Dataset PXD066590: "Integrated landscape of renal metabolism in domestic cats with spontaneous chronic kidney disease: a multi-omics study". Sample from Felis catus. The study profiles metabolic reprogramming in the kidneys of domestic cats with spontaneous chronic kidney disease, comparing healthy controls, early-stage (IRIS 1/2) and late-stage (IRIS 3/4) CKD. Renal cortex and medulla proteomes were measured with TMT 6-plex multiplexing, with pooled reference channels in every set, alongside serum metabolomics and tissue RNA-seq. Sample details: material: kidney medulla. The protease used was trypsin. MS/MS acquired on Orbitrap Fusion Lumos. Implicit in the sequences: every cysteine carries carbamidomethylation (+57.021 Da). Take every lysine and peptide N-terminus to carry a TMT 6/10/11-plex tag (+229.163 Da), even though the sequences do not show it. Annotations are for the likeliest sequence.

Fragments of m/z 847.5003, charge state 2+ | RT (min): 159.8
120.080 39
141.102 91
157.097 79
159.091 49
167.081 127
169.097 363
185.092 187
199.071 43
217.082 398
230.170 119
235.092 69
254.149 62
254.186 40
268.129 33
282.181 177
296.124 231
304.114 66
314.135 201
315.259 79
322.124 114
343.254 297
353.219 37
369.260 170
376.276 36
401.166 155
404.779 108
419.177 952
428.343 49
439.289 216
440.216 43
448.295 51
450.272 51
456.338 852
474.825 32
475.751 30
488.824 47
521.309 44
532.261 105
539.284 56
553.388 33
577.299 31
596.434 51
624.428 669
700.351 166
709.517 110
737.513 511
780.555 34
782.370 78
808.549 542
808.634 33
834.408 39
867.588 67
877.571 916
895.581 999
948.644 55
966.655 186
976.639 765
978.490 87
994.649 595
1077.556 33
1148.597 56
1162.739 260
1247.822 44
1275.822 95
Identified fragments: 141.102 (int PA-CO) | 157.097 (int PS-CO) | 167.081 (int PS-H2O) | 169.097 (int PA) | 185.092 (int PS) | 217.082 (y2-H2O) | 230.170 (whole tag) | 235.092 (y2) | 282.181 (int LPA) | 296.124 (int PSE-H2O) | 304.114 (y3-H2O) | 314.135 (int PSE) | 315.259 (a1) | 322.124 (y3) | 343.254 (b1) | 353.219 (int PALA) | 401.166 (y4-H2O) | 419.177 (y4) | 428.343 (a2) | 456.338 (b2) | 532.261 (y5) | 553.388 (b3) | 596.434 (a4) | 624.428 (b4) | 700.351 (y7) | 709.517 (a5) | 737.513 (b5) | 780.555 (a6) | 808.549 (b6) | 867.588 (a7) | 877.571 (b7-H2O) | 895.581 (b7) | 966.655 (a8) | 976.639 (b8-H2O) | 994.649 (b8) | 1162.739 (b10) | 1247.822 (a11) | 1275.822 (b11)
Hits:
- LLPALASVPALPSES: near certain
Molecular formula: C75[13C]4H133N16[15N]O23
Monoisotopic mass: 1692.9865 Da
Mass error: -0.3 ppm
Intensity explained: 87%
Protein: N-acyl-aliphatic-L-amino acid amidohydrolase (GFUS, A0ABI8A0W7)
Measured neutral mass: 1692.986 Da